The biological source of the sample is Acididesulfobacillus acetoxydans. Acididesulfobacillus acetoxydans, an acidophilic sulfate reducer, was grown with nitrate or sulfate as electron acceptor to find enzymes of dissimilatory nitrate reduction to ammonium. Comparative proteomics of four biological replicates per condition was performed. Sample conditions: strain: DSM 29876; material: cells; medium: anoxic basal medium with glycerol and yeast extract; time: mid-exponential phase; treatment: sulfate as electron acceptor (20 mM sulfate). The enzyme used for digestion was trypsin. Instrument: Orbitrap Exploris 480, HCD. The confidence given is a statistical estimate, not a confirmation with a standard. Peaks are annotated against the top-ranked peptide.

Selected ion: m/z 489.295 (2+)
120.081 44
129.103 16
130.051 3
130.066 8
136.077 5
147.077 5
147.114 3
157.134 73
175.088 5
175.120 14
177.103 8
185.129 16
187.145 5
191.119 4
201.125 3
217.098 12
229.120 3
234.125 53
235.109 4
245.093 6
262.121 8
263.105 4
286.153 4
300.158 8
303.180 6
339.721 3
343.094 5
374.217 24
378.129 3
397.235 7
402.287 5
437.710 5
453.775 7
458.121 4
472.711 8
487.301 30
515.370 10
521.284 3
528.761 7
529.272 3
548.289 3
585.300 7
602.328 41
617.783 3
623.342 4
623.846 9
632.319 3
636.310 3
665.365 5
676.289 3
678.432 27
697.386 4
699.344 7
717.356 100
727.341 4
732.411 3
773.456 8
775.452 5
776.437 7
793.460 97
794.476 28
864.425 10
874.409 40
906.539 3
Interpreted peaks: y1 at 147.114 | y3 at 402.287 | y4 at 515.370 | y5 at 678.432 | y5++ at 339.721 | y6 at 793.460 | y6++ at 397.235 | y7 at 906.539 | y7++ at 453.775 | b2 at 185.129 | b3 at 300.158 | b6 at 732.411 | y1-H2O at 129.103 | y6-H2O at 775.452 | y6-NH3 at 776.437 | a2 at 157.134 | int. DYLR at 548.289 | imm(Y) at 136.077
Peptide: AIDYLRVK (prob. 99%)
Mods: none
Chemical formula: C45H76N12O12
Calculated mass: 976.5706 Da
Explained intensity: 34%
Backbone bonds with an ion: 7 of 7
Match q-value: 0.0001
Source protein: Elongation factor Ts (tsf, A0A8S0WQD7)
Location: 37-44
Residues whose order the peaks leave open: none